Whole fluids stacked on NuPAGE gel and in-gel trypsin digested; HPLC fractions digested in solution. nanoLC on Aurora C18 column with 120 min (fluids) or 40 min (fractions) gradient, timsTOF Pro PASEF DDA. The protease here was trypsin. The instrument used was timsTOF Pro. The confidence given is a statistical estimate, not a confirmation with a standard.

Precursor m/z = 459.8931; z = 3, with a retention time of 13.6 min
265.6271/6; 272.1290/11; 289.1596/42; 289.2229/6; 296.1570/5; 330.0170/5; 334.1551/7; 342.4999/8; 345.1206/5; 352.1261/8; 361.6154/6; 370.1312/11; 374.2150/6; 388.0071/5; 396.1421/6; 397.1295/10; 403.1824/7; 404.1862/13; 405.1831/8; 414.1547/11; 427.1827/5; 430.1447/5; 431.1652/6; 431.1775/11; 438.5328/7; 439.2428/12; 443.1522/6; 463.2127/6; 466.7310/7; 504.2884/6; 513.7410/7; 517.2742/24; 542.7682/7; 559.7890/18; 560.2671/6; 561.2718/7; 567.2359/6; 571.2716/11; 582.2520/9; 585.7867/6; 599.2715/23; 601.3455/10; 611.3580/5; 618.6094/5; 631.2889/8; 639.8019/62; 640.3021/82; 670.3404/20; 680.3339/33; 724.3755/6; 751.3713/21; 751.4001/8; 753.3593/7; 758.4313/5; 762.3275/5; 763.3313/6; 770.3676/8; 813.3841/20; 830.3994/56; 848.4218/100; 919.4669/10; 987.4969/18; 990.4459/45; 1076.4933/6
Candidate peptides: {"VC[Carbamidomethyl]NRPAYLDNR": "firm, 99%"}
Error: -3.2 ppm
Explained intensity: 55%
Bonds covered: 8 of 10
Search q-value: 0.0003
Order taken from the database: N3-R4, N10-R11
Peak labels: 265.63 = b4 2+, 289.16 = y2, 404.19 = y3, 431.18 = int(C[Carbamidomethyl]NR), 439.24 = int(NRPA), 517.27 = y4, 559.79 = y9 2+, 560.27 = int(PAYLD), 631.29 = y10-NH3 2+, 639.80 = y10 2+, 640.30 = y10 2+ M+1, 680.33 = y5, 751.37 = y6, 830.40 = y7-H2O, 848.42 = y7, 987.50 = y8-NH3